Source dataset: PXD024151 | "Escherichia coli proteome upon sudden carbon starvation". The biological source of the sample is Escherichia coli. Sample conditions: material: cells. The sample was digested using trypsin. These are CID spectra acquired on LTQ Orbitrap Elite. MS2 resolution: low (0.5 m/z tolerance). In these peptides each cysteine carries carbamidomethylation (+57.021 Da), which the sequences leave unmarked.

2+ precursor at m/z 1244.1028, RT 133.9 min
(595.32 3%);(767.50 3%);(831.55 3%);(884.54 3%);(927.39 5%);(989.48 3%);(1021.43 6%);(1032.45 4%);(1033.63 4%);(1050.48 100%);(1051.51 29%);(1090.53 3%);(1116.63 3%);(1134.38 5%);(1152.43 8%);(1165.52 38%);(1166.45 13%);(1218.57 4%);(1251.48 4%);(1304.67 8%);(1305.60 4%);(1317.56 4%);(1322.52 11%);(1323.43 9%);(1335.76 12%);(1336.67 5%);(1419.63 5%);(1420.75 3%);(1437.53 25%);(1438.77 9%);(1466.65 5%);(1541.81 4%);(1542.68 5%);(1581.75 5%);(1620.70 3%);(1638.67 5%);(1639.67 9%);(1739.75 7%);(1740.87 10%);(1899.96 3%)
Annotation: 595.32 y5 | 767.50 y7 | 1050.48 y10 | 1165.52 y11 | 1335.76 y13 | 1466.65 y14 | 1581.75 y15 | 1638.67 y16 | 1739.75 y17 | 1021.43 b10 | 1152.43 b11 | 1251.48 b12 | 1322.52 b13 | 1437.53 b14 | 1032.45 y10-H2O | 1218.57 y12-H2O | 1317.56 y13-H2O | 1620.70 y16-H2O | 1134.38 b11-H2O | 1304.67 b13-H2O | 1419.63 b14-H2O | 1051.51 y10 isotope | 1166.45 y11 isotope | 1305.60 b13-H2O isotope | 1323.43 b13 isotope | 1336.67 y13 isotope | 1420.75 b14-H2O isotope
Putative peptide: IVMMSSVTGDMVADPGETAYALTK, 0.90
Calculated monoisotopic mass: 2486.1743 Da
Cleavages seen: 10 of 23
Organism: Escherichia coli